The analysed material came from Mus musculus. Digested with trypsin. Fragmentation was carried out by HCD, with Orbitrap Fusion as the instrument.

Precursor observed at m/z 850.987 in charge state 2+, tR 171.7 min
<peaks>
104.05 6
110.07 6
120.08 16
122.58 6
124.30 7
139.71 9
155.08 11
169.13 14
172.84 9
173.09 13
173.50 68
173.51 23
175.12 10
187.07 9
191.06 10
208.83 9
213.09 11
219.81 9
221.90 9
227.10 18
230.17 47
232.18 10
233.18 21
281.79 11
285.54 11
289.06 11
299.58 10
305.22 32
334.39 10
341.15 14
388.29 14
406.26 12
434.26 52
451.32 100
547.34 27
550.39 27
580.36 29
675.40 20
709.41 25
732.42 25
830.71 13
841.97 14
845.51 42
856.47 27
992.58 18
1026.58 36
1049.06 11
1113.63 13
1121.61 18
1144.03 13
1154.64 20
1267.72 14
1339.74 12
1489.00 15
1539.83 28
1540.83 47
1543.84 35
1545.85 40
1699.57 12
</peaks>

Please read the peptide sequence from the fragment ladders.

With m/z 850.987 and charge 2+, the precursor has a neutral mass of 1699.959 Da.

y series, reading in from the C-terminus, initial value water plus a proton (19.018):
y1 451.32: +432.30 = K(+304.21)
y2 580.36: +129.04 = E
y3 709.41: +129.05 = E
y4 856.47: +147.06 = F
y6 1026.58: +170.11 = a gap, perhaps A + V, or G + L/I
y7 1154.64: +128.06 = Q
y8 1267.72: +113.08 = L/I
End of the y ladder to MH+: 433.25 = E with the terminal +304.21

In the b series, reading runs from the N-terminus and begins at a proton (1.007):
b1 434.26: +433.25 = E with the terminal +304.21
b2 547.34: +113.08 = L/I
b3 675.40: +128.06 = Q
b4 732.42: +57.02 = G
b5 845.51: +113.09 = L/I
b6 992.58: +147.07 = F
b7 1121.61: +129.03 = E
The last b ion falls 561.35 short of MH+ minus water, which corresponds to a gap, perhaps E + K(+304.21)

Answer: the peptide is [TMTpro]-EIQGLFEEK[TMTpro], with calculated mass 1699.964 Da. Telling L from I takes more than these masses.

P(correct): 99%
Peak annotations: 120.08 is immonium F; 305.22 is tag ion; 406.26 is a1; 434.26 is b1; 451.32 is y1; 547.34 is b2; 580.36 is y2; 675.40 is b3; 709.41 is y3; 732.42 is b4; 845.51 is b5; 856.47 is y4; 992.58 is b6; 1026.58 is y6; 1121.61 is b7; 1154.64 is y7; 1267.72 is y8